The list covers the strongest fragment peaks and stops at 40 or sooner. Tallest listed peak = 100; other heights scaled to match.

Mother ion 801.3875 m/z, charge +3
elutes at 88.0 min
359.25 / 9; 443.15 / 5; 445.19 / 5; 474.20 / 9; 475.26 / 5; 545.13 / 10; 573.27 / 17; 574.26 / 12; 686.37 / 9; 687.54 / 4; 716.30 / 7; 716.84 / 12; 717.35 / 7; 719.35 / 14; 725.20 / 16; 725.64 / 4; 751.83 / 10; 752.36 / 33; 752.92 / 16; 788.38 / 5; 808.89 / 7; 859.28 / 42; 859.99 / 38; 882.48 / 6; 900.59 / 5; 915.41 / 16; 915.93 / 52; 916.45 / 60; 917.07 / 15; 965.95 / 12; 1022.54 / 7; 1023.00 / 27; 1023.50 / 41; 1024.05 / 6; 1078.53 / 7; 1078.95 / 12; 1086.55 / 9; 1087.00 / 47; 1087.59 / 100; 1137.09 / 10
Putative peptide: MVQDVLTLATQDSDNPDLRDR - probable
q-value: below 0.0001
Protein match: Beta-adaptin appendage C-terminal subdomain domain-containing protein (AB1Y20_007749, A0AB34IUV0)
Species: Prymnesium parvum
Neutral mass: 2401.141 Da
Order not fixed by the main ion series: M1-V2, T7-L8, T10-D12, S13-D14, N15-R21
Fragment annotation:
| m/z | ion |
|---|---|
| 359.25 | b_3 |
| 443.15 | y_7^2 |
| 474.20 | b_4 |
| 573.27 | b_5 |
| 686.37 | b_6 |
| 687.54 | b_6 isotope |
| 716.30 | y_12^2 |
| 751.83 | y_13^2 |
| 859.28 | y_15^2 |
| 882.48 | b_8-H2O |
| 900.59 | b_8 |
| 915.93 | y_16^2 |
| 1023.00 | y_18^2 |
| 1087.00 | y_19^2 |
| 1087.59 | y_9 |

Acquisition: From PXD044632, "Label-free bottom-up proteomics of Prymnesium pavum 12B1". The material is from Prymnesium parvum. Digestion of the proteins employed trypsin. Acquisition: CID on Orbitrap Fusion. The fragment scans are low resolution (about ±0.5 m/z).